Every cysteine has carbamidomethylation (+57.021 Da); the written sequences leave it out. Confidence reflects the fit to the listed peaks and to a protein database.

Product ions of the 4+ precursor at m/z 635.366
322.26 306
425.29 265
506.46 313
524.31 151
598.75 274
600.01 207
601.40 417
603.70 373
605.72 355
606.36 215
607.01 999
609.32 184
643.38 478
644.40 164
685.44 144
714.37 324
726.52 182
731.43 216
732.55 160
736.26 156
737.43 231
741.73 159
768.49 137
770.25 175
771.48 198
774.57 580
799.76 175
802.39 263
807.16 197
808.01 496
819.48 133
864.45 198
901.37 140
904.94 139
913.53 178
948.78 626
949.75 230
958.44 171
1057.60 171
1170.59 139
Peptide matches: {"DMRQTVAVGVIKAVEKVAPGAAKVT": "near certain, 99%"}
Chemical formula: C111H196N32O33S
Calculated mass: 2537.4363 Da
Intensity explained: 39%
Cleavages seen: 9 of 24
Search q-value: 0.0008
Precursor neutral mass: 2537.435 Da
Termini: one end was not made by the enzyme
Order not shown by the fragments: D1-V6, K12-E15, K16-V17, P19-T25
Matched peaks:
- 322.26: y7²⁺
- 603.70: y19³⁺
- 609.32: b17³⁺
- 643.38: y7
- 644.40: y7 M+1
- 714.37: y8
- 731.43: b6
- 741.73: y15²⁺
- 799.76: b15²⁺
- 802.39: b7
- 819.48: y17²⁺
- 901.37: b8
- 904.94: y19²⁺
- 948.78: b18²⁺
- 958.44: b9
- 1057.60: b10
- 1170.59: b11

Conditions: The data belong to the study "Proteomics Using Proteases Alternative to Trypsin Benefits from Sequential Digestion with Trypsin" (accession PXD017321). organism=Schizosaccharomyces pombe OY26. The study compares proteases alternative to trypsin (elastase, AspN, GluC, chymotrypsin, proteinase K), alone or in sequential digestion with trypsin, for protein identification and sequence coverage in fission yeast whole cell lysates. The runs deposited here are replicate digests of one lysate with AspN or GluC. The sample: strain: oy26; material: whole cell lysate; extract: in-gel digest with AspN. Enzymatic digestion was performed using Asp-N. Instrument: LTQ Orbitrap Elite; fragmentation: CID. Expect fragment mass errors of up to 0.5 m/z.